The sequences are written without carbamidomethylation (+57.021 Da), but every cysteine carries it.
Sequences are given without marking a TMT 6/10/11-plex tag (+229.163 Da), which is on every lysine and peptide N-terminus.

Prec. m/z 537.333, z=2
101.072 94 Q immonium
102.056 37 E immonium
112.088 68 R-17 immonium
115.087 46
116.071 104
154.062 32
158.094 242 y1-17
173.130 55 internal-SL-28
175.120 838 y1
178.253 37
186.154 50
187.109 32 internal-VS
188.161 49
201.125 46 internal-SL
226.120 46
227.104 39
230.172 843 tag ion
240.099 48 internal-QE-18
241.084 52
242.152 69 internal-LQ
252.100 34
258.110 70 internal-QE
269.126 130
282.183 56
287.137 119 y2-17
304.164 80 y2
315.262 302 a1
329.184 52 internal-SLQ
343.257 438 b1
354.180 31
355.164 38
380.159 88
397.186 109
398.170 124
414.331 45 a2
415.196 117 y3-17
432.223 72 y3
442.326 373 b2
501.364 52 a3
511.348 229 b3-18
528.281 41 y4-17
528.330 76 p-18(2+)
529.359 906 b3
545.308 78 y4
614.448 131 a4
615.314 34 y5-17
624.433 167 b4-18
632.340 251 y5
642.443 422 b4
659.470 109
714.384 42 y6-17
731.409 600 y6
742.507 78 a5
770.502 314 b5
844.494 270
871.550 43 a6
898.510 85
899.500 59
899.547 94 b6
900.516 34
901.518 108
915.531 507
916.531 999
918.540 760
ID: IVSLQER (confidence 99%)
Formula: C44[13C]4H85N12[15N]O14
Intensity explained: 66%
Stretches of unproven order: none

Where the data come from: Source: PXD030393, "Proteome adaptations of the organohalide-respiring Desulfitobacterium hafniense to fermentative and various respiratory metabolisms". Species sampled: Desulfitobacterium hafniense DCB-2. Sample conditions: strain: DCB-2; material: cells; extract: OFF-Gel peptide fraction; fraction: 07. Proteolytic enzyme: trypsin. The mass spectrometer used was Orbitrap Fusion Lumos, with HCD as the fragmentation method.